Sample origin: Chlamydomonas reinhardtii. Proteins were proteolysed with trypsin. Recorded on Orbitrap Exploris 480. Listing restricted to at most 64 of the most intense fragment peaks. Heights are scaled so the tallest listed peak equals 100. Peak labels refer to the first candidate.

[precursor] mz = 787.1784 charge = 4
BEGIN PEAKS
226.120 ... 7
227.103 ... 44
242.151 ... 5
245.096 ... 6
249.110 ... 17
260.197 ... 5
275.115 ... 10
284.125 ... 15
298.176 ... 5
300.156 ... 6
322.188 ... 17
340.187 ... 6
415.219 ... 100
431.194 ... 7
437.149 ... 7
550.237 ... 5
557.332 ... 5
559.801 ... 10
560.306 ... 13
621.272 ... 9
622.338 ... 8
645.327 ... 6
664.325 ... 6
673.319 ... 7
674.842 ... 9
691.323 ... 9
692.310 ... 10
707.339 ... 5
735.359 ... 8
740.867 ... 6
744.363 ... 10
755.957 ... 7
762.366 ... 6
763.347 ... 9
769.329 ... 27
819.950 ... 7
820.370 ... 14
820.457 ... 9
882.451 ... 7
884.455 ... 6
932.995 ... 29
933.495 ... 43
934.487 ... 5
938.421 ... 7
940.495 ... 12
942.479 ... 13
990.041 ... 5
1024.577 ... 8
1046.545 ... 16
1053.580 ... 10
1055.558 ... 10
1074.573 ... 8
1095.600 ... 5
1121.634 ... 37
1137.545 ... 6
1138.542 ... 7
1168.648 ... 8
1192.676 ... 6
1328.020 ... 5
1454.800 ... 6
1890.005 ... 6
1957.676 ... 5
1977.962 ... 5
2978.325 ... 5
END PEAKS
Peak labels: nothing assigned
Top candidate: unassigned
Measured neutral mass: 3144.684 Da